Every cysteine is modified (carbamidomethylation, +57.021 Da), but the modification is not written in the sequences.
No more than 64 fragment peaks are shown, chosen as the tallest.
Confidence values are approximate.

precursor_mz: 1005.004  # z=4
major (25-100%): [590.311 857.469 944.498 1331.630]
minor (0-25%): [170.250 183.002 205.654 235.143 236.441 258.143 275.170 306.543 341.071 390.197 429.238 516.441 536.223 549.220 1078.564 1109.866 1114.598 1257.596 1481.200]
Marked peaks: y2 (275.170), y3 (390.197), y5 (590.311), y8 (857.469), y8(2+) (429.238), y9 (944.498), y11 (1114.598), b22(2+) (1257.596), y2-NH3 (258.143), a2 (235.143)
Peptide call: YVESLSAYARQFLGQMDKPDVDFIEGLSPAVSIDQK
P(correct): 60%

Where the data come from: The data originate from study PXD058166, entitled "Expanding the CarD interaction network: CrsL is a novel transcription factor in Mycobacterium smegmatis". The sample material stems from Mycolicibacterium smegmatis. Protease used: trypsin. Instrument = Orbitrap Fusion Lumos; fragmentation = HCD.